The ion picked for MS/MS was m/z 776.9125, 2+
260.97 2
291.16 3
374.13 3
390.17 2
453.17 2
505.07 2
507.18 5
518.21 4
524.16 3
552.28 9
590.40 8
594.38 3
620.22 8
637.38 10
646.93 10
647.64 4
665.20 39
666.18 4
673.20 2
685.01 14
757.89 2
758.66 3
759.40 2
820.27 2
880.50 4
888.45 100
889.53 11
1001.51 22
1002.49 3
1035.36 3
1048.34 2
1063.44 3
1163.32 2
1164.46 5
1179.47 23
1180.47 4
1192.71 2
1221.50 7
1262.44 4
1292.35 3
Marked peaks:
y3 +GSK: 291.16
y4 +V: 390.17
y5 +Q: 518.21
y8 +PC(cam)L: 888.45
y9 +L: 1001.51
y10 +Y: 1164.46
y11 +G: 1221.50
y12++ +F: 685.01
b5: 552.28
b6 +L: 665.20
b9 +PC(cam)L: 1035.36
b11 +QV: 1262.44
a5: 524.16
a6: 637.38
b6 M+1: 666.18
y8 M+1: 889.53
y9 M+1: 1002.49
Proposed sequence: LAFGYLPC(cam)LQVGSK (confidence 0.99)
Modified residues: carbamidomethylation on C8
Elemental formula: C72H113N17O19S
Explained intensity: 71%
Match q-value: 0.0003
Order not shown by the fragments: L1-A2, P7-L9, G12-K14

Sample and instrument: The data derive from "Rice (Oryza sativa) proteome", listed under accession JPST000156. The sample comes from Oryza sativa. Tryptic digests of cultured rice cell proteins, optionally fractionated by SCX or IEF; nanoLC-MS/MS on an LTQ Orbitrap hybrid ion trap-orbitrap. Conditions of this sample: material: undifferentiated cultured cells; extract: tryptic digest. Proteins were subjected to digestion with trypsin. Measured on LTQ Orbitrap. Fragment tolerance: 0.5 m/z.